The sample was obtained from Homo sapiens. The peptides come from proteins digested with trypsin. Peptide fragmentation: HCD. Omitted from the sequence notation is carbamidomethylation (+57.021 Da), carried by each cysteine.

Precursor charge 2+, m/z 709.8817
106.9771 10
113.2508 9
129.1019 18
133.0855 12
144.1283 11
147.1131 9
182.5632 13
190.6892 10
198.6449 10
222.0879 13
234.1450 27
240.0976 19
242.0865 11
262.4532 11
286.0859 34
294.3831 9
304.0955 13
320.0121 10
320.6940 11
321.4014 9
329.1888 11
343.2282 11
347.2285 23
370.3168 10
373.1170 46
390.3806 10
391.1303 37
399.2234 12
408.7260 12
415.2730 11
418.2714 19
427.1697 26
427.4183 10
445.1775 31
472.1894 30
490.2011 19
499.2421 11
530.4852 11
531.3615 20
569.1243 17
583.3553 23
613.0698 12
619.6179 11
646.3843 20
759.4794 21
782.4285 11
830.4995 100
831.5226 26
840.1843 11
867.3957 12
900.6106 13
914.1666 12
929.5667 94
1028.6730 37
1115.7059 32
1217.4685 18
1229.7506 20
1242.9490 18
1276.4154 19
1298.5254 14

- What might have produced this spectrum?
  [Acetyl]-M[Oxidation]NSVVALDLAISK [99%]

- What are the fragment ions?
  129.1019 = y1-H2O, 147.1131 = y1, 234.1450 = y2, 240.0976 = b2-CH4SO, 286.0859 = b2-H2O, 304.0955 = b2, 347.2285 = y3, 373.1170 = b3-H2O, 391.1303 = b3, 399.2234 = int VALD, 418.2714 = y4, 472.1894 = b4-H2O, 490.2011 = b4, 646.3843 = y6, 830.4995 = y8, 929.5667 = y9

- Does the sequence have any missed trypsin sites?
  Zero missed sites.

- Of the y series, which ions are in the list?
  y1, y2, y3, y4, y6, y8 and y9.

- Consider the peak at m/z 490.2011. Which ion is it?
  m/z 490.2011 is identified as b4, representing the first 4 residues (MNSV), charge 1+.

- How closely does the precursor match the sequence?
  m/z (calc) = 709.8816; error = +0.1 ppm.